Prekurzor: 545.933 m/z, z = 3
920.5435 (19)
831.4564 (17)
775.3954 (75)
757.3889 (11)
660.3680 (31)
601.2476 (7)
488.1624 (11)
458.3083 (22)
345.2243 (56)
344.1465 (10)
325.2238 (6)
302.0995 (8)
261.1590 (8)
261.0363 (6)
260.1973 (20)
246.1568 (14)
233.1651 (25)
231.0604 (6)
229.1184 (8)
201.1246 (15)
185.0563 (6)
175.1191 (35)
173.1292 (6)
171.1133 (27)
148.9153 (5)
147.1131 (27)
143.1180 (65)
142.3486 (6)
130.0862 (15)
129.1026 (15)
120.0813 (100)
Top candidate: LDDEGAFIDDSIVAR - near certain, 99%
PTMs: none
Theoretical neutral mass: 1634.7788 Da
Protein's organism: Bacillus subtilis
Observed mass: 1634.777 Da
Order not fixed by the main ion series: L1-D2, E4-A6, F7-I8, D10-S11
Assigned peaks:
Imm-F 120.0813
int(VA-CO) 143.1180
int(VA) 171.1133
y1 175.1191
a2 201.1246
b2 229.1184
int(DD) 231.0604
int(FI-CO) 233.1651
y2 246.1568
int(FI) 261.1590
int(DEG) 302.0995
b3 344.1465
y3 345.2243
y4 458.3083
b6 601.2476
y6 660.3680
y7-H2O 757.3889
y7 775.3954

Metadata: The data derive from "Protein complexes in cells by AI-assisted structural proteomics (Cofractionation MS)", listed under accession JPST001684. Taxonomy: Bacillus subtilis subsp. subtilis str. 168. Sample conditions: strain: 168. Protease for the digest: trypsin. Data were collected on Q Exactive.